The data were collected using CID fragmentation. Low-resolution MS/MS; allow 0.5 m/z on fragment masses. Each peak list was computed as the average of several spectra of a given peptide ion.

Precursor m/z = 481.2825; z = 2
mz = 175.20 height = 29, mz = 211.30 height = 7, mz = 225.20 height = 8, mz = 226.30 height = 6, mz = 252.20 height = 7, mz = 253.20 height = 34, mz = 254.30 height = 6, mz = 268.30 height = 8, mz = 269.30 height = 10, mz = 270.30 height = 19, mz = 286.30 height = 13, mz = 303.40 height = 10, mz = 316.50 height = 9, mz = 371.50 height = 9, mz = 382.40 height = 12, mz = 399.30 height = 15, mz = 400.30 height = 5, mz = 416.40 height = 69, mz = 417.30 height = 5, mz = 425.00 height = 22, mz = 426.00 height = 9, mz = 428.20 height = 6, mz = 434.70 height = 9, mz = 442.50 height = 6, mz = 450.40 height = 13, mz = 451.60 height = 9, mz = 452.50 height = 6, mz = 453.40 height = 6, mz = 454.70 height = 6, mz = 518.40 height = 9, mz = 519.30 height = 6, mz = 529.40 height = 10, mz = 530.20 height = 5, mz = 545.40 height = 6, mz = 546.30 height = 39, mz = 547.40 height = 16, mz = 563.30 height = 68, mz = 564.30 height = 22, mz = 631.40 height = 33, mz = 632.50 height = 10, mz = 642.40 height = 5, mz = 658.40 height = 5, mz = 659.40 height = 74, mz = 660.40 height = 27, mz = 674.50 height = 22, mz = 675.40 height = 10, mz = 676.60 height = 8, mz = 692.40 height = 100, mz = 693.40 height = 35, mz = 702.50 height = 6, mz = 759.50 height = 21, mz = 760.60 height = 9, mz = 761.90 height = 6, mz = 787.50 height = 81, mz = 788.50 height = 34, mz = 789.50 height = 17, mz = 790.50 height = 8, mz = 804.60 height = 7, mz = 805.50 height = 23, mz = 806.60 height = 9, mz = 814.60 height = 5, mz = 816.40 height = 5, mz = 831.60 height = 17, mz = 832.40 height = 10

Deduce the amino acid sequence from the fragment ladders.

The precursor is at m/z 481.2825, its charge is 2+, and its neutral mass is 960.550 Da.

y ions in order from the C-terminus, measured from water plus a proton (19.018):
y1 175.20: +156.18 = R
y3 416.40: +241.20 = a gap that could be K/Q + L/I
y4 563.30: +146.90 = F
y5 692.40: +129.10 = E
From the last y ion to the whole peptide (MH+): 269.16 = a gap that could be L/I + R

For the b series, read from the N-terminus and start from a proton (1.007):
b2 270.30: +269.29 = a gap that could be L/I + R
b3 399.30: +129.00 = E
b4 546.30: +147.00 = F
b5 659.40: +113.10 = L/I
b6 787.50: +128.10 = K/Q
MH+ minus water minus the last b ion: 156.05 = R

These singly charged ions give only part of the sequence: [269.29 Da]EFL(K/Q)R. Read L as L or I.

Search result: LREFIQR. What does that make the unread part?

LR accounts for the 269.29 gap (calc. 269.185).
Its calculated mass is 960.550 Da, and the precursor gives 960.550.

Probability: 99%
Ion assignments:
692.40: y_5
787.50: b_6
659.40: b_5
416.40: y_3
563.30: y_4
546.30: b_4
693.40: y_5 iso1
253.20: b_2-NH3
788.50: b_6 iso1
175.20: y_1
660.40: b_5 iso1
564.30: y_4 iso1
425.00: y_6++
759.50: a_6
270.30: b_2
547.40: b_4 iso1
399.30: b_3
529.40: b_4-NH3
518.40: a_4
252.20: b_2-H2O
545.40: y_4-H2O
400.30: b_3 iso1
417.30: y_3 iso1
642.40: b_5-NH3